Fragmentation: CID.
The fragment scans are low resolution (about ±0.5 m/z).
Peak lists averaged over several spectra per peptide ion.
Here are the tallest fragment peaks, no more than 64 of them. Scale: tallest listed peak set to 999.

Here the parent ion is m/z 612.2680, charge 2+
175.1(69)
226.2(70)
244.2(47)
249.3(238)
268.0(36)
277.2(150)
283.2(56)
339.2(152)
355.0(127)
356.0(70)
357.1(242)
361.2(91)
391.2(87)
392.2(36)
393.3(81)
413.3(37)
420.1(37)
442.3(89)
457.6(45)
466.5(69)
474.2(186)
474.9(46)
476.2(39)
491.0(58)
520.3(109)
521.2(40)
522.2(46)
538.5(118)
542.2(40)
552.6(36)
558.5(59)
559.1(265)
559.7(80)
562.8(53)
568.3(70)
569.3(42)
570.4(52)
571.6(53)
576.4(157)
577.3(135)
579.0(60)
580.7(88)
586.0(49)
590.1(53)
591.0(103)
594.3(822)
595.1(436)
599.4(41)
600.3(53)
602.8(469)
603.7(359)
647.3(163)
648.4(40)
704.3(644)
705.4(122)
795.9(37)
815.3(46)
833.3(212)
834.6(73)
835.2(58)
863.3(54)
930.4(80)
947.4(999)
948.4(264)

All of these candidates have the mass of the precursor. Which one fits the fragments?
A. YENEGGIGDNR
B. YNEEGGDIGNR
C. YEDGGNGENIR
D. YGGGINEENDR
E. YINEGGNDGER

It is E, YINEGGNDGER. Matched fragment ions of the b and y series: 2 for A, 2 for B, 3 for C, 2 for D and 14 for E.

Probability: 99%
Fragment annotation: 175.1 y(1), 249.3 a(2), 277.2 b(2), 361.2 y(3), 391.2 b(3), 474.2 y(9)++, 476.2 y(4), 520.3 b(4), 521.2 b(4) iso1, 577.3 b(5), 602.8 precursor-H2O++, 647.3 y(6), 648.4 y(6) iso1, 704.3 y(7), 705.4 y(7) iso1, 815.3 y(8)-H2O, 833.3 y(8), 863.3 b(8), 930.4 y(9)-NH3, 947.4 y(9), 948.4 y(9) iso1